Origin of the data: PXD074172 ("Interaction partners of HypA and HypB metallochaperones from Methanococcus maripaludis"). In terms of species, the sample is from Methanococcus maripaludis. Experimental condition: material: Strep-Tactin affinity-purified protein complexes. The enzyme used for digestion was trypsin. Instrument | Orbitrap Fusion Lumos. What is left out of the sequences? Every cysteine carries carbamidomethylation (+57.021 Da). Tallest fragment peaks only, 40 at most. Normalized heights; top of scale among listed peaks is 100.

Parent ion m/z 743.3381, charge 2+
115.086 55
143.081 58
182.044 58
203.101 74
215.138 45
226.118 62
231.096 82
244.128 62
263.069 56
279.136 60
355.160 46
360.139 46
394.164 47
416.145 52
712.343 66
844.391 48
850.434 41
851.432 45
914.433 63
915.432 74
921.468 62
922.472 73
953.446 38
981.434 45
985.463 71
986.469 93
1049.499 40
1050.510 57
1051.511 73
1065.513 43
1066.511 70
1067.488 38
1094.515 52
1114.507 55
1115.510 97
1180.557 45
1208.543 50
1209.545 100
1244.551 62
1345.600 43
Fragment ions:
279.136 y2+ +M(+15.99)L
394.164 y3+ +D
143.081 b2+ +AA
244.128 b3+ +T
215.138 y2-CH4SO+
226.118 b3-H2O+
355.160 b4-H2O+
115.086 a2+
Top candidate: AATEEAAEALIDM(+15.99)L with a sodium ion in place of a proton (+21.982 Da); the site is not settled [0.40]; else anything else [0.60]
Precursor neutral mass: 1484.662 Da